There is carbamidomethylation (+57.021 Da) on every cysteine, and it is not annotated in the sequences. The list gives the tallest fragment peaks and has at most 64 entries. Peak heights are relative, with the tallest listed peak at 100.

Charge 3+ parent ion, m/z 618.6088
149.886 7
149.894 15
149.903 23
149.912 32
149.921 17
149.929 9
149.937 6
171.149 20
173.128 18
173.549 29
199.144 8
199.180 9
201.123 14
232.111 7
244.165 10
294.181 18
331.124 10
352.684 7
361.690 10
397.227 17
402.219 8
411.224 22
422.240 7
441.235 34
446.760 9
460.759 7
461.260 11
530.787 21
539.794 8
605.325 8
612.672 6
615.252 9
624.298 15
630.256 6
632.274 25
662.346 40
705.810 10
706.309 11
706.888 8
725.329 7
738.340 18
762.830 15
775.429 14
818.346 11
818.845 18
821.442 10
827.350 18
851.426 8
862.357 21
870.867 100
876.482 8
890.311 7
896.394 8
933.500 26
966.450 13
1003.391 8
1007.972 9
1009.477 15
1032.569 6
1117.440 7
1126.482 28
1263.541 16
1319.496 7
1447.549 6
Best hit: ISENFHCDLNSDQFK
Confidence: 99%
Calculated mass: 1852.8050 Da | Observed mass: 1852.805 Da
Fragment assignments: 294.181 is y2, 422.240 is y3, 624.298 is y5, 738.340 is y6, 851.426 is y7, 966.450 is y8, 1126.482 is y9, 1263.541 is y10, 632.274 is y10^2, 705.810 is y11^2, 762.830 is y12^2, 827.350 is y13^2, 870.867 is y14^2, 201.123 is b2, 1003.391 is b8, 818.346 is y13-18^2, 818.845 is y13-17^2, 862.357 is y14-17^2, 173.128 is a2, 331.124 is internal SEN, 706.309 is y11^2 isotope
Likely also present: RFHPPSVVGTLGSAAAASK [z=3] - 441.235 is b3, 605.325 is y7, 662.346 is y8, 775.429 is y9, 821.442 is b7, 876.482 is y10, 933.500 is y11, 1032.569 is y12

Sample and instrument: Sample organism: Mus musculus. Protease: trypsin. Recorded with HCD fragmentation (instrument: Orbitrap Fusion Lumos).